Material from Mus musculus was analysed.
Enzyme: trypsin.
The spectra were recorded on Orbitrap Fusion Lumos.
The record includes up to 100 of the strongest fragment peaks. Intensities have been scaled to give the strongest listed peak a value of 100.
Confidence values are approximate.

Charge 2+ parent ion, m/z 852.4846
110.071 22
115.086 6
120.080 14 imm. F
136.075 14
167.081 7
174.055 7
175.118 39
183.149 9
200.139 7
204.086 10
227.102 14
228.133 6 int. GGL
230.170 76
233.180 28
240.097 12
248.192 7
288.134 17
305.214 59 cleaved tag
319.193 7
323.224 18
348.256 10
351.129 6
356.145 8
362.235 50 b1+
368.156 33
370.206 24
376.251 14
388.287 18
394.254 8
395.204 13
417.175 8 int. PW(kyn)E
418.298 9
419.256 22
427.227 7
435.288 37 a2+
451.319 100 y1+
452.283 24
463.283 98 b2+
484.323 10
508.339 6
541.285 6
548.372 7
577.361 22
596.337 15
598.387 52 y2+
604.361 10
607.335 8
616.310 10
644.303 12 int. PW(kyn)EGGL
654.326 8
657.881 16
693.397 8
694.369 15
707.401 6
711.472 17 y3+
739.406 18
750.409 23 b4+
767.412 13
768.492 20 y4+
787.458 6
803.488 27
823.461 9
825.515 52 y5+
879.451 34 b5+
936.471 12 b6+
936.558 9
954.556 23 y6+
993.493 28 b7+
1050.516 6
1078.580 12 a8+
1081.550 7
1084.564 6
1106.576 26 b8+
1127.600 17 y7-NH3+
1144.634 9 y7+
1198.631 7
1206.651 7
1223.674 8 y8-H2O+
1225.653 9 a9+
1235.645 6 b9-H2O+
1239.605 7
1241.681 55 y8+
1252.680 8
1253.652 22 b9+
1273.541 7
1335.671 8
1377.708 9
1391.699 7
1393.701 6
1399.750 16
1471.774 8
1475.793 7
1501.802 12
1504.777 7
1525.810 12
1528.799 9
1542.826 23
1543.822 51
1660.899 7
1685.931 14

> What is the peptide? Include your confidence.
{"(tmtpro)-GTPW(kyn)EGGLFK(tmtpro)": "90%"}

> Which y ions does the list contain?
y1, y2, y3, y4, y5, y6, y7 and y8.

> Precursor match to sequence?
Calculated m/z: 852.4843; error: +0.4 ppm.

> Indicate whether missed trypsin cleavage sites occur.
No, none.

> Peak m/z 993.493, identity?
m/z 993.493 = b7+; the first 7 residues (GTPWEGG), charge 1+.